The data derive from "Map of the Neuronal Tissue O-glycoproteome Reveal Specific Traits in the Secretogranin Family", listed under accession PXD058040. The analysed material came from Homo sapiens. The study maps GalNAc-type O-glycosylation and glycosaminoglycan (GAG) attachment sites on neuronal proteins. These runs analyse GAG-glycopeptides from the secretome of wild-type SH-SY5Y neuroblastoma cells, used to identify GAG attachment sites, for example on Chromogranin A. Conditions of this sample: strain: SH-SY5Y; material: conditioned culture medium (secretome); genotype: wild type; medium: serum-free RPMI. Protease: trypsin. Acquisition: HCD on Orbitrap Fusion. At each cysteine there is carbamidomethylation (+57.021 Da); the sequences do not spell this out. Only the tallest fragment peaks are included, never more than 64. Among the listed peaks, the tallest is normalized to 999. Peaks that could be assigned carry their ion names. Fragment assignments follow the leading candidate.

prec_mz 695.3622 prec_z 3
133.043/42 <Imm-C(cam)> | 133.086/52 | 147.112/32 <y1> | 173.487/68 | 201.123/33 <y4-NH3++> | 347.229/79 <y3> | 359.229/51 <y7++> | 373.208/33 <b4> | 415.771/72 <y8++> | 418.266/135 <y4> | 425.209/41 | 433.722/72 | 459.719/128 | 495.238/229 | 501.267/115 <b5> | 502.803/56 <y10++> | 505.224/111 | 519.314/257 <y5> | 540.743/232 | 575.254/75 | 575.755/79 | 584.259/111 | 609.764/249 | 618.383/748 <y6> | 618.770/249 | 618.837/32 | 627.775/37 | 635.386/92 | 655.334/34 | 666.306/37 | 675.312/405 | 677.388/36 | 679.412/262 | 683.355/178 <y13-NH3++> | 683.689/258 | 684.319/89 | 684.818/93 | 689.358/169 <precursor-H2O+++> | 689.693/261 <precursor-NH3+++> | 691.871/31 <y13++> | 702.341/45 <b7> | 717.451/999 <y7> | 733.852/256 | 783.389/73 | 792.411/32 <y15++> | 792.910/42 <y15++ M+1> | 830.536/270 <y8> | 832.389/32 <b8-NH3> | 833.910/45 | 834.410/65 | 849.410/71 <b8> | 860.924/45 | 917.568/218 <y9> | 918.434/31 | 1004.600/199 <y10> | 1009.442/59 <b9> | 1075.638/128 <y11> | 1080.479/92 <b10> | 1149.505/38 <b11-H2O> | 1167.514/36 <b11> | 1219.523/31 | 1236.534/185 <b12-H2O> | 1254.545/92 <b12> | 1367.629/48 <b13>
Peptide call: TGTLQSNFCASSLVVTATVK, 99%
Modifications: only the fixed ones
Elemental formula: C89H150N24O31S
Calculated monoisotopic mass: 2083.0620 Da
Precursor error: +1.3 ppm
Matched intensity: 57%
Bond coverage: 14 of 19
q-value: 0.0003
From protein: Procollagen C-endopeptidase enhancer 1 (PCOLCE, Q15113)
Position in protein: 325-344
Species: Homo sapiens
Neutral mass: 2083.065 Da
Residues whose order the peaks leave open: T1-L4, S6-N7, T18-V19